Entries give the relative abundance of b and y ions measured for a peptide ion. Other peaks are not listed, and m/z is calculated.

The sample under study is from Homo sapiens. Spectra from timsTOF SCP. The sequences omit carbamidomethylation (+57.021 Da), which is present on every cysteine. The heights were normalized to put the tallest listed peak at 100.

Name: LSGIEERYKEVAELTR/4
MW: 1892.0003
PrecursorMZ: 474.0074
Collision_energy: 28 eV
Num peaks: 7
276.167 86 y2
500.271 82 b5
589.330 100 y5
688.399 84 y6
697.375 71 y11^2
761.897 16 y12^2
817.441 36 y7

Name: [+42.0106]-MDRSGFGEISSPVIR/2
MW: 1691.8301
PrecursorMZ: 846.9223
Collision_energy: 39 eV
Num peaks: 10
289.085 82 b2
445.186 33 b3
484.324 100 y4
571.356 76 y5
658.388 47 y6
736.308 32 b6
771.472 24 y7
900.515 32 y8
922.372 84 b8
1035.456 79 b9

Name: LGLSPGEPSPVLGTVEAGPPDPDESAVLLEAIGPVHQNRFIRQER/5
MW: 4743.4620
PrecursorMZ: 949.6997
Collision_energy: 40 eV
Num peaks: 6
371.229 49 b4
525.303 83 b6
654.346 100 b7
818.943 57 y13^2
935.483 46 b10
1034.552 10 b11

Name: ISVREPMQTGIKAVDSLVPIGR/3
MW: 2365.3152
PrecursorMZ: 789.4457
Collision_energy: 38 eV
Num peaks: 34
232.140 55 y2
345.224 15 y3
407.218 49 b7^2
442.277 100 y4
456.293 40 b4
471.247 54 b8^2
541.346 37 y5
550.282 42 b10^2
577.848 51 y11^2
585.336 19 b5
606.824 75 b11^2
634.390 45 y12^2
654.430 45 y6
670.871 36 b12^2
682.388 23 b6
706.390 49 b13^2
713.425 26 y14^2
741.462 82 y7
755.924 28 b14^2
813.429 28 b7
813.438 79 b15^2
856.489 58 y8
856.954 34 b16^2
891.501 38 y17^2
913.496 32 b17^2
941.487 28 b8
955.557 33 y9
956.022 59 y18^2
963.030 36 b18^2
1026.594 7 y10
1042.535 18 b9
1099.556 65 b10
1154.689 46 y11
1212.641 35 b11

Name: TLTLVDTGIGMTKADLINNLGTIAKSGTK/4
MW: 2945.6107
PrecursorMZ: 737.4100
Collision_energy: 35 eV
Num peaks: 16
305.182 74 y3
316.187 99 b3
392.214 78 y4
429.271 33 b4
431.753 58 y9^2
488.295 100 y10^2
591.346 56 y6
602.338 45 y12^2
643.366 27 b6
704.430 42 y7
715.422 67 y14^2
805.478 53 y8
862.499 13 y9
914.519 47 b9
923.026 58 y18^2
1331.724 35 b13

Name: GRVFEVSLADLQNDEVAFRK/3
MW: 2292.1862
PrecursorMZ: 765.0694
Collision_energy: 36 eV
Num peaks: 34
303.214 53 y2
310.698 49 y5^2
313.198 47 b3
375.219 43 y6^2
388.208 100 b7^2
444.751 36 b8^2
450.282 71 y3
460.267 30 b4
480.269 39 b9^2
489.754 71 y8^2
521.319 64 y4
537.783 61 b10^2
553.783 73 y9^2
589.309 76 b5
594.325 56 b11^2
610.325 61 y10^2
620.388 70 y5
658.354 62 b12^2
667.839 33 y11^2
688.378 51 b6
703.357 35 y12^2
715.375 30 b13^2
749.430 34 y6
775.410 80 b7
803.415 84 y14^2
837.410 62 b15^2
852.949 56 y15^2
864.457 47 y7
888.494 60 b8
922.463 56 b17^2
959.531 33 b9
978.500 29 y8
1074.558 39 b10
1106.559 34 y9